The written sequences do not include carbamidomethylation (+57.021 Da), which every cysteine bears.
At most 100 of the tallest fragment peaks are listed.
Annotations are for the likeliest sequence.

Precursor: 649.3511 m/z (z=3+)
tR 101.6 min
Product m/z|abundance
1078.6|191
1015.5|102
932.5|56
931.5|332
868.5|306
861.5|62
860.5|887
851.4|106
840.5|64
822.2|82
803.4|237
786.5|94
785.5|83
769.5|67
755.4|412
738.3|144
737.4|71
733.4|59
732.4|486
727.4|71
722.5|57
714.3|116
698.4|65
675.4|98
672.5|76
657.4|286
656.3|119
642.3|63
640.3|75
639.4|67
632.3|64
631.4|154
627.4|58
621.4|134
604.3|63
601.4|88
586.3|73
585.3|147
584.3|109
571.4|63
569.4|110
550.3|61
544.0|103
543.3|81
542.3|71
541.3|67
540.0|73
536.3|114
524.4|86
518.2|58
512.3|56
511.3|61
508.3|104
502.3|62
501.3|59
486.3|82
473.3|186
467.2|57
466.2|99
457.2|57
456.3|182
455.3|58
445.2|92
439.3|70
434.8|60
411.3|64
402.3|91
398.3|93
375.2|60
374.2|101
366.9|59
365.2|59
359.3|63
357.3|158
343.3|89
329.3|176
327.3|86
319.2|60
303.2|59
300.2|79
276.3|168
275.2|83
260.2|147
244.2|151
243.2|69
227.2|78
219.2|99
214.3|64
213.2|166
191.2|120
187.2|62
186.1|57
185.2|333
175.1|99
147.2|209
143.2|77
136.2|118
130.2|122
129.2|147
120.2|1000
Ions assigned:
| m/z | ion |
|---|---|
| 120.2 | imm(F) |
| 860.5 | y(8) |
| 732.4 | y(6) |
| 755.4 | b(7) |
| 185.2 | a(2) |
| 931.5 | y(9) |
| 868.5 | b(8) |
| 657.4 | y(5)-H2O |
| 803.4 | y(7) |
| 147.2 | y(1) |
| 1078.6 | y(10) |
| 473.3 | y(4) |
| 456.3 | b(4) |
| 213.2 | b(2) |
| 129.2 | y(1)-H2O |
| 260.2 | y(2) |
| 738.3 | b(7)-NH3 |
| 569.4 | b(5) |
| 851.4 | b(8)-NH3 |
| 508.3 | b(9)^2 |
| 544.0 | b(10)^2 |
| 1015.5 | b(9) |
| 466.2 | y(9)^2 |
| 675.4 | y(5) |
| 786.5 | y(7)-NH3 |
| 402.3 | y(7)^2 |
| 327.3 | b(3) |
| 785.5 | b(15)-H2O^2 or y(7)-H2O |
| 540.0 | y(10)^2 |
| 727.4 | a(7) |
| 243.2 | y(2)-NH3 |
| 541.3 | a(5) |
| 698.4 | b(6) |
| 840.5 | a(8) |
| 359.3 | y(3) |
| 861.5 | y(8) 13C |
| 733.4 | y(6) 13C |
| 455.3 | y(4)-H2O |
| 457.2 | b(4) 13C |
| 932.5 | y(9) 13C |
Putative IDs:
#1 IVNELEGIFAGAGW(ox)NVIK (0.90)
Mods: oxidation on W14; Elemental formula: C90H140N22O26; Calculated mass: 1945.0309 Da; Explained intensity: 59%; Neutral mass: 1945.031 Da

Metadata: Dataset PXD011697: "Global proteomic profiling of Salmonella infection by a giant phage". Sample details: organism: Salmonella enterica serovar Typhimurium; material: cells; medium: M9CA medium with glucose. The proteins were cleaved with trypsin. Instrument used: Orbitrap Fusion Lumos. Expect fragment mass errors of up to 0.5 m/z.